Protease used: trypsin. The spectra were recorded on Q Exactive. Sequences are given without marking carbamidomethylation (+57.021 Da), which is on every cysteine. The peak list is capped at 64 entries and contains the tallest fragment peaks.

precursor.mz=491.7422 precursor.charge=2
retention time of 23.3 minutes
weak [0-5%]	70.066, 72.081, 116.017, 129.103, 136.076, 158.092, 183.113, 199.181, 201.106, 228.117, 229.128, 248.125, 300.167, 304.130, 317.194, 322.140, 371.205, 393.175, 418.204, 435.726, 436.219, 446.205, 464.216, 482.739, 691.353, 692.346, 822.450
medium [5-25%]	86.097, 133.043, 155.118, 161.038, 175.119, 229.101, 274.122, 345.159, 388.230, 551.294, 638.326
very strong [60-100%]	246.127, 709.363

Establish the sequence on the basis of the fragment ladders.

The precursor sits at m/z 491.7422 with charge 2+, so the neutral mass is 981.470 Da.

Reading from the C-terminal end, the y series starts at water plus a proton (19.018):
y1 175.119: +156.101 = R
y3 317.194: +142.075 = perhaps A + A
y4 388.230: +71.036 = A
y5 551.294: +163.064 = Y
y6 638.326: +87.032 = S
y7 709.363: +71.037 = A
y8 822.450: +113.087 = L/I
MH+ minus the last y ion: 160.03 = C(+57.02)

Beginning at a proton (1.007), read the b ions from the N-terminus:
b2 274.122: +273.115 = perhaps C(+57.02) + L/I, or S + W (order unknown)
b3 345.159: +71.037 = A

These singly charged ions give only part of the sequence: CLASYA[gap 142.075]R. Mass does not tell L from I, so L stands for either.

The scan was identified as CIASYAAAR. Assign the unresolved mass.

Gap 142.075 -> AA (142.074)
Peptide mass: 981.470 Da (calculated).

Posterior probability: 99%
Peak annotations: 175.119 -> y1, 317.194 -> y3, 388.230 -> y4, 551.294 -> y5, 638.326 -> y6, 709.363 -> y7, 822.450 -> y8, 274.122 -> b2, 345.159 -> b3, 158.092 -> y1-NH3, 229.128 -> y2-NH3, 300.167 -> y3-NH3, 371.205 -> y4-NH3, 691.353 -> y7-H2O, 133.043 -> a1, 246.127 -> a2, 482.739 -> precursor-H2O(2+), 304.130 -> int ASY-H2O, 322.140 -> int ASY, 393.175 -> int ASYA, 86.097 -> imm(L/I), 136.076 -> imm(Y)